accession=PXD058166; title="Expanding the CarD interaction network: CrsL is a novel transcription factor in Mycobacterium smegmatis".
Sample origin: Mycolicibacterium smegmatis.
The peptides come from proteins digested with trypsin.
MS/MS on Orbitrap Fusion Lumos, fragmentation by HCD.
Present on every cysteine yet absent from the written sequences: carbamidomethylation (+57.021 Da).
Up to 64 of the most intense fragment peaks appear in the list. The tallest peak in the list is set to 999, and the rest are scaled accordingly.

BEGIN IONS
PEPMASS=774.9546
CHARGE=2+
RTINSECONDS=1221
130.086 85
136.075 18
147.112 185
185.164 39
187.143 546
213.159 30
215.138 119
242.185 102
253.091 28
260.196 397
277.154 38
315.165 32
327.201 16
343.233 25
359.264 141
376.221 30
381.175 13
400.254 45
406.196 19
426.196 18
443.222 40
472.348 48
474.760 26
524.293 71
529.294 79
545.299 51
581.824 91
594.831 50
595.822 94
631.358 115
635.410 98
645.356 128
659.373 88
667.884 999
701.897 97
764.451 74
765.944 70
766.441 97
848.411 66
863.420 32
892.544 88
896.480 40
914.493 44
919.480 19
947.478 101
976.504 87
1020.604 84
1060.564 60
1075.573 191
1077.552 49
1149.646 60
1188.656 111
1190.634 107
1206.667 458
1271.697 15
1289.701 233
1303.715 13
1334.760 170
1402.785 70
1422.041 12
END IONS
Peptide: TIKGEQKEYLVLK
Conf.: near certain
Competing matches: n/a
Modifications: none
Formula: C71H121N17O21
Calculated monoisotopic mass: 1547.8923 Da
Error: +1.5 ppm
Matched intensity: 84%
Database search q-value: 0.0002
Protein: RNA polymerase-binding transcription factor CarD (carD, A0R561)
Residues: 26-38
Species: Mycolicibacterium smegmatis
Neutral mass: 1547.895 Da
Residues the ladder does not order: T1-I2
Peak assignments: 130.09 is y1-NH3, 136.08 is immonium Y, 147.11 is y1, 185.16 is internal LV-CO, 187.14 is a2, 213.16 is internal LV, 215.14 is b2, 242.19 is y2-H2O, 260.20 is y2, 277.15 is internal YL, 315.17 is internal KGE, 343.23 is b3, 359.26 is y3, 376.22 is internal YLV, 400.25 is b4, 406.20 is internal EYL, 443.22 is internal KGEQ, 472.35 is y4, 529.29 is b5, 594.83 is y10-H2O 2+, 595.82 is b10 2+, 635.41 is y5, 645.36 is b11 2+, 659.37 is y11-NH3 2+, 667.88 is y11 2+, 701.90 is b12 2+, 764.45 is y6, 765.94 is precursor-H2O 2+, 766.44 is precursor-NH3 2+, 892.54 is y7, 896.48 is b8-H2O, 914.49 is b8, 1020.60 is y8, 1077.55 is b9, 1149.65 is y9, 1188.66 is y10-H2O, 1190.63 is b10, 1206.67 is y10, 1271.70 is b11-H2O, 1289.70 is b11, 1334.76 is y11, 1402.79 is b12